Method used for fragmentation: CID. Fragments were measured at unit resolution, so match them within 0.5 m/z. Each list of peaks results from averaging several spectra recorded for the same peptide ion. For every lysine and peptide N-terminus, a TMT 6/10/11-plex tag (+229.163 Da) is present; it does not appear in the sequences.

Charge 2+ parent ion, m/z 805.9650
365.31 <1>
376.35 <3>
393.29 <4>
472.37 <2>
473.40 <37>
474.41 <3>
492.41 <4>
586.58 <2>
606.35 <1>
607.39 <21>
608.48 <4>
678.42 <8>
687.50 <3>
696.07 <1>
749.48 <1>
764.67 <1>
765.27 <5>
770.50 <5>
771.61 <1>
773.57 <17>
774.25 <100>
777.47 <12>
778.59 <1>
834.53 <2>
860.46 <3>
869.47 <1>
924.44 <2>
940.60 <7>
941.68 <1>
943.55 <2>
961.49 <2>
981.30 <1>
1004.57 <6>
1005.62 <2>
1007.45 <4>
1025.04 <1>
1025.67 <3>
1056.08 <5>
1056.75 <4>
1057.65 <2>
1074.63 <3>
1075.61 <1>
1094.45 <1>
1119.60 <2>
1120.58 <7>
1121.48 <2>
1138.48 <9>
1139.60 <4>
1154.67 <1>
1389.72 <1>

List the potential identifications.
  YVDAVM(+15.99)TIPK, 0.99

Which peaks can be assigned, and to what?
- 365.31: a_1
- 376.35: y_1
- 393.29: b_1
- 473.40: y_2
- 492.41: b_2
- 586.58: y_3
- 607.39: b_3
- 608.48: b_3 isotope
- 678.42: b_4
- 687.50: y_4
- 777.47: b_5
- 778.59: b_5 isotope
- 924.44: b_6
- 1004.57: y_7
- 1005.62: y_7 isotope
- 1007.45: b_7-H2O
- 1025.67: b_7
- 1119.60: y_8
- 1120.58: b_8-H2O
- 1121.48: b_8-H2O isotope
- 1138.48: b_8
- 1139.60: b_8 isotope

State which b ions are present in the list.
b1, b2, b3, b4, b5, b6, b7 and b8.

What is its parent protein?
Probable UDP-arabinopyranose mutase 1 (UPTG, P80607), residues 199 to 208.